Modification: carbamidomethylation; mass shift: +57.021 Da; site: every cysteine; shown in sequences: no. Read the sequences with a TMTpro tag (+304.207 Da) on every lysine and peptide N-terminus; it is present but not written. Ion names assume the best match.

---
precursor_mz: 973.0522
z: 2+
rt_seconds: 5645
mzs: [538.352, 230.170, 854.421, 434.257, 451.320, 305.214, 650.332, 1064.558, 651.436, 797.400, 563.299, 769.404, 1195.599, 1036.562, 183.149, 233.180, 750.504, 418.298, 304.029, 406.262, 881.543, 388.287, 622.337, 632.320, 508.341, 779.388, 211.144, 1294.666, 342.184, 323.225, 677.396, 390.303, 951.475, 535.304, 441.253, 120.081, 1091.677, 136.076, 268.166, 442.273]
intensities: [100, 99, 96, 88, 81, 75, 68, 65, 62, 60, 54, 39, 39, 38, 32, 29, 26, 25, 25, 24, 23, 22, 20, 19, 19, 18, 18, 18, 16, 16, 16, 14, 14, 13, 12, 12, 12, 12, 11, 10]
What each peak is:
451.320,y1
538.352,y2
651.436,y3
750.504,y4
881.543,y5
1091.677,y7
434.257,b1
563.299,b2
650.332,b3
797.400,b4
854.421,b5
951.475,b6
1064.558,b7
1195.599,b8
1294.666,b9
632.320,b3-H2O
779.388,b4-H2O
406.262,a1
535.304,a2
622.337,a3
769.404,a4
1036.562,a7
183.149,int PI-CO
211.144,int PI
268.166,int GPI
342.184,int PIM
441.253,int PIMV
120.081,imm. F
305.214,cleaved tag
Best candidate: EESFGPIMVISK
Conf.: 0.99
Mods: only the fixed ones
Formula: C76[13C]14H147N15[15N]4O25S
Calculated monoisotopic mass: 1944.0887 Da
Error: +0.6 ppm
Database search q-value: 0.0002
Protein match: 10-formyltetrahydrofolate dehydrogenase (Aldh1l2, A0A8I5ZRH3)
Species: Rattus norvegicus
Observed mass: 1944.090 Da

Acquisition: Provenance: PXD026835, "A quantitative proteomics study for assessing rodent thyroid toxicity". The sample was taken from Rattus norvegicus. Conditions of this sample: strain: Wistar (RjHan:WI), male; material: liver; fraction: 1. Digested with trypsin. Fragmentation by HCD; spectra measured on Q Exactive HF.